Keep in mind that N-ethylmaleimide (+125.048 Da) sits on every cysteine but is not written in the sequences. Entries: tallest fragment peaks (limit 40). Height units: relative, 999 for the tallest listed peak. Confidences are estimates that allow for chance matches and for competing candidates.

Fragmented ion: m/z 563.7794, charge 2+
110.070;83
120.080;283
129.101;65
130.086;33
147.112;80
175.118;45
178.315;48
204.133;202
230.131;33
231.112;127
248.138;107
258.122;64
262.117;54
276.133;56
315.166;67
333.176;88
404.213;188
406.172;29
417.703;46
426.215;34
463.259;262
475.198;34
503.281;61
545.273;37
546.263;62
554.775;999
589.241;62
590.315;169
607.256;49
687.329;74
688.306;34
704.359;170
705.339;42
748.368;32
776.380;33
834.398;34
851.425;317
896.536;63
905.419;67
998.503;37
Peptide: QFFNSVAEGK 0.99
Elemental formula: C51H75N13O16
Calculated monoisotopic mass: 1125.5455 Da
Matched intensity: 79%
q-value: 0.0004
Identified fragments:
110.070;83 (unassigned)
120.080;283 (imm F)
129.101;65 (y(1)-H2O)
130.086;33 (y(1)-NH3)
147.112;80 (y(1))
175.118;45 (unassigned)
178.315;48 (unassigned)
204.133;202 (y(2))
230.131;33 (unassigned)
231.112;127 (unassigned)
248.138;107 (a(2))
258.122;64 (b(2)-H2O)
262.117;54 (internal FN)
276.133;56 (b(2))
315.166;67 (y(3)-H2O)
333.176;88 (y(3))
404.213;188 (y(4))
406.172;29 (b(3)-NH3)
417.703;46 (y(8)-NH3++)
426.215;34 (y(8)++)
463.259;262 (unassigned)
475.198;34 (unassigned)
503.281;61 (y(5))
545.273;37 (unassigned)
546.263;62 (unassigned)
554.775;999 (parent-H2O++)
589.241;62 (unassigned)
590.315;169 (y(6))
607.256;49 (b(5)-NH3)
687.329;74 (y(7)-NH3)
688.306;34 (unassigned)
704.359;170 (y(7))
705.339;42 (b(6)-H2O)
748.368;32 (unassigned)
776.380;33 (b(7)-H2O)
834.398;34 (y(8)-NH3)
851.425;317 (y(8))
896.536;63 (unassigned)
905.419;67 (b(8)-H2O)
998.503;37 (y(9))

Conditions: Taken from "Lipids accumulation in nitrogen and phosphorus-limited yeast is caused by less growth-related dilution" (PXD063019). Species listed for the study: Yarrowia lipolytica and Rhodotorula toruloides. Sample details: strain: IFO0880; material: cells; method: label-free data-dependent acquisition, Orbitrap Fusion Lumos. Cleavage enzyme: trypsin. These are HCD spectra.